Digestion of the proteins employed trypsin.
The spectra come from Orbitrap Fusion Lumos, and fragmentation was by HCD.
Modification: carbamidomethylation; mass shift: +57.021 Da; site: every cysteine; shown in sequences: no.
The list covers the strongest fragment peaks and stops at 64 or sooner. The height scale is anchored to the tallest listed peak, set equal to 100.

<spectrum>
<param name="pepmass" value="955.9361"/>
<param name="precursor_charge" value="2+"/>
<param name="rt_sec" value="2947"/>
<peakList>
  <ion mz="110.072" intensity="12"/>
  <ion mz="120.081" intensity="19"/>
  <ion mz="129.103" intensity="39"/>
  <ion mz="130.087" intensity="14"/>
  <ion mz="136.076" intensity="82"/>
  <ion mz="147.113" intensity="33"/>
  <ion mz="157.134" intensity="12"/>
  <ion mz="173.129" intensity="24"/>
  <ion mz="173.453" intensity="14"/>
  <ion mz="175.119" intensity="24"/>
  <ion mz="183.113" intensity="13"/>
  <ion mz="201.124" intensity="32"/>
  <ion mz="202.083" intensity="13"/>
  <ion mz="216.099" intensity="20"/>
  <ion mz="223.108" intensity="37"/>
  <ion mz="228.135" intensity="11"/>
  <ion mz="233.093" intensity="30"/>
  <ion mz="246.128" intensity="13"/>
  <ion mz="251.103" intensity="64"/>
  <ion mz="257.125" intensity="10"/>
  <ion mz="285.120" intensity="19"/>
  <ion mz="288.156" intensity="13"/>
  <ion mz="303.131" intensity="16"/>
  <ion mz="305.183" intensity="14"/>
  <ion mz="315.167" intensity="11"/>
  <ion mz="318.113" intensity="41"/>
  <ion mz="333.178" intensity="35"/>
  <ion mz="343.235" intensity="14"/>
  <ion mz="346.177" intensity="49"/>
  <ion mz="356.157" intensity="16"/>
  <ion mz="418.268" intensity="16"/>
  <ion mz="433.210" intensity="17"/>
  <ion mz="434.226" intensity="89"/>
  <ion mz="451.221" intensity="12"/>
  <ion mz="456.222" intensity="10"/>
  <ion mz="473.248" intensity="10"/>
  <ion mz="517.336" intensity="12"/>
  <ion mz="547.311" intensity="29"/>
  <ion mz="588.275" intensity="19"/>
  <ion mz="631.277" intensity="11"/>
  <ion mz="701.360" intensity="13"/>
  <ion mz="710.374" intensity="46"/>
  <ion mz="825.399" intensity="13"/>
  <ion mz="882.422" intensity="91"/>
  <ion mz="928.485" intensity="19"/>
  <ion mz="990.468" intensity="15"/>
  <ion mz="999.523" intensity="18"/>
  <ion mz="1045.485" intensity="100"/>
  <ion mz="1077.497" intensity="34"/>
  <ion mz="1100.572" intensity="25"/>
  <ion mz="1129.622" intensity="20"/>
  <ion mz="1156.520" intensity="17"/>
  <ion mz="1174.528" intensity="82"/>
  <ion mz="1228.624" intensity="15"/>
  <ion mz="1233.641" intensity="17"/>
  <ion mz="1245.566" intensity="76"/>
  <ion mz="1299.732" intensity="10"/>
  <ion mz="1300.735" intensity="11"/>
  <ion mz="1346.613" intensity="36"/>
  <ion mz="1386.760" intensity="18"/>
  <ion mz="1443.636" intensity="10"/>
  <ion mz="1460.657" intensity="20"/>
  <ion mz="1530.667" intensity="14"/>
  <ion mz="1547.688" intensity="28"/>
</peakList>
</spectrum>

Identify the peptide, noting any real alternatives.
YSISNTAEYGDYITGEK
Match confidence: 99%

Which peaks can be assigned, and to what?
147.113 -> y1+, 333.178 -> y3+, 434.226 -> y4+, 547.311 -> y5+, 710.374 -> y6+, 825.399 -> y7+, 882.422 -> y8+, 1045.485 -> y9+, 1174.528 -> y10+, 1245.566 -> y11+, 1346.613 -> y12+, 1460.657 -> y13+, 1547.688 -> y14+, 251.103 -> b2+, 451.221 -> b4+, 129.103 -> y1-H2O+, 130.087 -> y1-NH3+, 315.167 -> y3-H2O+, 1156.520 -> y10-H2O+, 1443.636 -> y13-NH3+, 1530.667 -> y14-NH3+, 233.093 -> b2-H2O+, 346.177 -> b3-H2O+, 433.210 -> b4-H2O+, 223.108 -> a2+, 173.129 -> SI-CO internal, 183.113 -> SI-H2O internal, 201.124 -> SI internal, 202.083 -> SN internal, 216.099 -> NT internal, 285.120 -> SNT-H2O internal, 288.156 -> SIS internal, 303.131 -> SNT internal, 136.076 -> imm. Y